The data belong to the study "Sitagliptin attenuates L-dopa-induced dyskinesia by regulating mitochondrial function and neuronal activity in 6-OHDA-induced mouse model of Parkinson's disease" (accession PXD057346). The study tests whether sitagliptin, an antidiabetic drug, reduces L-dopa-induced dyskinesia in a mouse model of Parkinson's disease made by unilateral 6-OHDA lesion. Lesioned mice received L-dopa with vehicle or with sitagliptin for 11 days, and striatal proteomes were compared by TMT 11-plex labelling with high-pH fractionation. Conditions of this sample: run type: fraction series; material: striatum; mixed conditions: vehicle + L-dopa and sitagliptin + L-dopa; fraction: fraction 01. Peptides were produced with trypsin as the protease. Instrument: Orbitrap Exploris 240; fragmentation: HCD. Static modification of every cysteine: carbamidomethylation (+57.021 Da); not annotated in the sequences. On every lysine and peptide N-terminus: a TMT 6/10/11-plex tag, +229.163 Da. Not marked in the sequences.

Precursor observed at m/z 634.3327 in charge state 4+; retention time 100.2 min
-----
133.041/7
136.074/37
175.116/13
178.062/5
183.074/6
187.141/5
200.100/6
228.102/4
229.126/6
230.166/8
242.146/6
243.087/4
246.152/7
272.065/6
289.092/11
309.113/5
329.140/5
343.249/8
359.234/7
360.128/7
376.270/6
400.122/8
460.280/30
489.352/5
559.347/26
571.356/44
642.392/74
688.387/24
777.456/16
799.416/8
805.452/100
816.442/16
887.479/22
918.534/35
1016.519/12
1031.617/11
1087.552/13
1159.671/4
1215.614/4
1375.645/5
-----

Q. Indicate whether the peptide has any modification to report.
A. No, there is none to report.

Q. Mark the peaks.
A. 175.116 y1 | 246.152 y2 | 359.234 y3 | 460.280 y4 | 559.347 y5 | 688.387 y6 | 816.442 y7 | 887.479 y8 | 1016.519 y9 | 1087.552 y10 | 1215.614 y11 | 1375.645 y12 | 343.249 b1 | 571.356 b3 | 642.392 b4 | 805.452 b5 | 918.534 b6 | 1031.617 b7 | 1159.671 b8 | 229.126 y2-NH3 | 799.416 y7-NH3 | 777.456 a5 | 200.100 internal QA | 242.146 internal IQ | 289.092 internal QC | 329.140 internal QAE | 360.128 internal CQA | 133.041 Imm-C(cam) | 136.074 Imm-Y | 230.166 intact tag

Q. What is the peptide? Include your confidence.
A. LIDAYIIQCQAEAQEVTIAR
Conf.: secure